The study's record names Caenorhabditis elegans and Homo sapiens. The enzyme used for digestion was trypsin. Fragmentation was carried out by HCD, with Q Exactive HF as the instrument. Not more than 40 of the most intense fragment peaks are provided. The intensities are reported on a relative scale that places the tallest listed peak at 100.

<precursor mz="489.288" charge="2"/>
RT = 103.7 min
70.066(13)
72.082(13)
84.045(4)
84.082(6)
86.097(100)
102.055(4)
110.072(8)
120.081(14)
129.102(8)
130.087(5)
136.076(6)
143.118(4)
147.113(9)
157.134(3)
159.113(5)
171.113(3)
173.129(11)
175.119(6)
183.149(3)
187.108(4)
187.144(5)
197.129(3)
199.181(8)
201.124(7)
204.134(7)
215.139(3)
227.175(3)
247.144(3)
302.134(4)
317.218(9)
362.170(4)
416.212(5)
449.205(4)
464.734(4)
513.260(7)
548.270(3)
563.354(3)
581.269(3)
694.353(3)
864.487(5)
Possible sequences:
- ISN(deam)VFVIGK (good, 95%)
Modifications: deamidation on N3 | Chemical formula: C46H76N10O13 | Calculated monoisotopic mass: 976.5593 Da | Backbone bonds with an ion: 6 of 8 | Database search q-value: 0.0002 | Species: Caenorhabditis elegans | Observed mass: 976.561 Da
Fragment matches: 72.082 -> imm(V) | 84.082 -> imm(K-NH3) | 86.097 -> imm(L/I) | 120.081 -> imm(F) | 129.102 -> y1-H2O | 130.087 -> y1-NH3 | 143.118 -> int(IG-CO) | 147.113 -> y1 | 171.113 -> int(IG) | 173.129 -> a2 | 187.108 -> y2-NH3 | 201.124 -> b2 | 204.134 -> y2 | 247.144 -> int(VF) | 302.134 -> int(SN(deam)V) | 317.218 -> y3 | 362.170 -> int(N(deam)VF) | 449.205 -> int(SN(deam)VF) | 563.354 -> y5 | 864.487 -> y8